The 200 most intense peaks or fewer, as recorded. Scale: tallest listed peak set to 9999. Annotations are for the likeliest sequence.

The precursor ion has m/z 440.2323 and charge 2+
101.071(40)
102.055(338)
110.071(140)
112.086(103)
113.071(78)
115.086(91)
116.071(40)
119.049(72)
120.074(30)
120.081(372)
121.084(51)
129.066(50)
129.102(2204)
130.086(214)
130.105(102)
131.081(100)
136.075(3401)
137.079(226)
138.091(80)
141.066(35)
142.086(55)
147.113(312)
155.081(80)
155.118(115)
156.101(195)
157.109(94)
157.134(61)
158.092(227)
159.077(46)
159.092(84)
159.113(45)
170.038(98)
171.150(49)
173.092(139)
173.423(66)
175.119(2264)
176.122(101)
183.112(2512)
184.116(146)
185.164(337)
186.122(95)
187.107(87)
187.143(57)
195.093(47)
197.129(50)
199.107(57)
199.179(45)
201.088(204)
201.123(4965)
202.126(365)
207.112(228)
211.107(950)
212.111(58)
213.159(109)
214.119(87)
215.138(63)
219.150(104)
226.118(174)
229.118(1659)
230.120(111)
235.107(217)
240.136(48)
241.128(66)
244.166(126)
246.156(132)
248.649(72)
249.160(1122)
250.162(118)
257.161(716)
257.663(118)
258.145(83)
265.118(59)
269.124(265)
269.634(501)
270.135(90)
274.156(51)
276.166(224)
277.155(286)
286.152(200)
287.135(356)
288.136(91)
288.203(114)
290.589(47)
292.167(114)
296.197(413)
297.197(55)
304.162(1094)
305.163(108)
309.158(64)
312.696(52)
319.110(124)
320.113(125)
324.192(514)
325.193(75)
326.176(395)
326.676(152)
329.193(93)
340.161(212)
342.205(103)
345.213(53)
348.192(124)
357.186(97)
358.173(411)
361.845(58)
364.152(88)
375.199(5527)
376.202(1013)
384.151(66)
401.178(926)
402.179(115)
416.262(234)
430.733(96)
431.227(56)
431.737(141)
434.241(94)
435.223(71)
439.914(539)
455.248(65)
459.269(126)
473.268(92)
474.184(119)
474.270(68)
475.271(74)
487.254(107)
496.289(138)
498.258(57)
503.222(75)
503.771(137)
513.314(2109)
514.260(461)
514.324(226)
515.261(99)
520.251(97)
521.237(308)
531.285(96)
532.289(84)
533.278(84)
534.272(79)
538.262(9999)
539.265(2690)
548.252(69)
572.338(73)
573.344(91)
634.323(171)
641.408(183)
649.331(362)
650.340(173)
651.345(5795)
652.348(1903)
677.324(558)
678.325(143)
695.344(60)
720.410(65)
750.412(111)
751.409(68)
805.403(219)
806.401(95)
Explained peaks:
175.119,y1 +R
304.162,y2 +E
375.199,y3 +A
538.262,y4 +Y
269.634,y4++
651.345,y5 +I
326.176,y5++
750.412,y6 +V
229.118,b2 +EV
342.205,b3 +I
157.109,y1-H2O
158.092,y1-NH3
286.152,y2-H2O
287.135,y2-NH3
357.186,y3-H2O
358.173,y3-NH3
520.251,y4-H2O
521.237,y4-NH3
634.323,y5-NH3
211.107,b2-H2O
324.192,b3-H2O
487.254,b4-H2O
102.055,a1
201.123,a2
431.227,precursor-H2O++
173.092,AE-CO internal
185.164,VI-CO internal
201.088,AE internal
207.112,YA-CO internal
213.159,VI internal
235.107,YA internal
249.160,IY-CO internal
277.155,IY internal
348.192,IYA internal
364.152,YAE internal
112.086,imm. R-NH3
136.075,imm. Y
137.079,imm. Y iso1
176.122,y1 iso1
202.126,a2 iso1
212.111,b2-H2O iso1
230.120,b2 iso1
250.162,IY-CO internal iso1
270.135,y4++ iso1
288.136,y2-NH3 iso1
305.163,y2 iso1
325.193,b3-H2O iso1
326.676,y5++ iso1
376.202,y3 iso1
539.265,y4 iso1
652.348,y5 iso1
751.409,y6 iso1
Peptide: EVIYAER, confident
Calculated monoisotopic mass: 878.4498 Da
Error: +0.3 ppm
Bonds covered: 6 of 6
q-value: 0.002
Observed mass: 878.450 Da
Probable second peptide in the scan: REDIYKPQLR (3+), giving y2 288.203, b3 401.178, y3 416.262, y4 513.314, b4 514.260, y5 641.408, b5 677.324

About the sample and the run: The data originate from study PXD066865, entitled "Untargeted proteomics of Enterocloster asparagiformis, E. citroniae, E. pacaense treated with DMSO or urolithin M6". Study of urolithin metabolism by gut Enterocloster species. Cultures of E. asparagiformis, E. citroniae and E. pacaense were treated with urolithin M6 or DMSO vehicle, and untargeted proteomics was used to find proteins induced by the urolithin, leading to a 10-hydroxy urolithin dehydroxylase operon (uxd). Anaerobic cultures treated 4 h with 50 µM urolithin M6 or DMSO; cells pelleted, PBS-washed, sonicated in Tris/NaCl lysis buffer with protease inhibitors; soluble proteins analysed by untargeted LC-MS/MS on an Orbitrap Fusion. The sample: material: cell lysate; treatment: vehicle (DMSO); time: 4 h. The protease used was trypsin. Mass spectrometer used: Orbitrap Fusion.